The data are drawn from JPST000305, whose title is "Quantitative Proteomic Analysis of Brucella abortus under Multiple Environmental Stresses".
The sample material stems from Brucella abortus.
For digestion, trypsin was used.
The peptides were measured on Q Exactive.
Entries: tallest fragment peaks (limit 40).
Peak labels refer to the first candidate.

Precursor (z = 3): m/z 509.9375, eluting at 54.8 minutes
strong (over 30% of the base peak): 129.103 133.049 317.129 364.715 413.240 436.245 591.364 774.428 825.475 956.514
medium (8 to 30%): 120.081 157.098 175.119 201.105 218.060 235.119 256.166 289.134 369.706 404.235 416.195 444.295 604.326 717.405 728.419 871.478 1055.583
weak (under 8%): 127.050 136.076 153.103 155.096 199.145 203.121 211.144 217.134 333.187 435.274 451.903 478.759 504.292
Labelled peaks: y1 (175.119); y3 (435.274); y5 (591.364); y6 (728.419); y6^2 (364.715); y7 (825.475); y7^2 (413.240); y8 (956.514); y8^2 (478.759); y9 (1055.583); b2 (157.098); b3 (317.129); a2 (129.103); a3 (289.134); int. VV (199.145); int. C(cam)G (218.060); int. PH (235.119); int. GVV (256.166); int. VC(cam)GV (416.195); int. PHGVL (504.292); imm F (120.081)
Proposed peptide: GVC(cam)GVVMPHGVLFR
Certainty: 99%
Modifications: carbamidomethylation on C3
Chemical formula: C68H110N20O16S2
Precursor error: +3.7 ppm
Share of listed intensity explained: 66%
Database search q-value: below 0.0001
Source protein: site-specific DNA-methyltransferase (adenine-specific) (hsdM, Q578W4)
Measured neutral mass: 1526.791 Da
Order not shown by the fragments: G1-V2, G4-V5, G10-V11, L12-F13